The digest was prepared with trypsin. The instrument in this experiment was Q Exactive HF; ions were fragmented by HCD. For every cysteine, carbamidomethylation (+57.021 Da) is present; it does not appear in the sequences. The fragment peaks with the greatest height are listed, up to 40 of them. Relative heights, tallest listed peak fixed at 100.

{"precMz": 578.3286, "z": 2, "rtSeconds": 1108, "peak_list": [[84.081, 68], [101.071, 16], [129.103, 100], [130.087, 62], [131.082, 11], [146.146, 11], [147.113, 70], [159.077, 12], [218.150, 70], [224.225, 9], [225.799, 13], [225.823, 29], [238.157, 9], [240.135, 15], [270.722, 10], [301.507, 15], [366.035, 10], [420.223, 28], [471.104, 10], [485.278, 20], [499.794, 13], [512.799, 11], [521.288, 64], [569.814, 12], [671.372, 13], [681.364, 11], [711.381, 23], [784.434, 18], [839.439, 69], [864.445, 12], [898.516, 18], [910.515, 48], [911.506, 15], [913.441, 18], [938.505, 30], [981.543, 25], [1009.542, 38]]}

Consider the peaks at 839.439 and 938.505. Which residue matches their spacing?
The difference is 99.066, which corresponds to valine (V), residue mass 99.068.

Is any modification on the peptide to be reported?
No, nothing to report.

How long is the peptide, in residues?
11 residues.

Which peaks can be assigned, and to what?
147.113 y1 +K
218.150 y2 +A
671.372 y6
898.516 y8 +AR
159.077 b2 +AS
485.278 b5 +VAR
711.381 b7 +PE
839.439 b8 +Q
420.223 b8^2+
938.505 b9 +V
1009.542 b10 +A
129.103 y1-H2O
130.087 y1-NH3
240.135 b3-H2O
131.082 a2
910.515 a9
981.543 a10
569.814 parent-NH3^2+
84.081 immonium K-NH3
101.071 immonium Q

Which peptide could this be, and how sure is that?
ASVARPEQVAK
ID confidence: almost certain, 99%

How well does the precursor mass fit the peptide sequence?
Calculated m/z 578.3277 implies an error of +1.6 ppm.

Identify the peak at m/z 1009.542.
The m/z 1009.542 peak is b10, meaning the first 10 residues (ASVARPEQVA), charge 1+.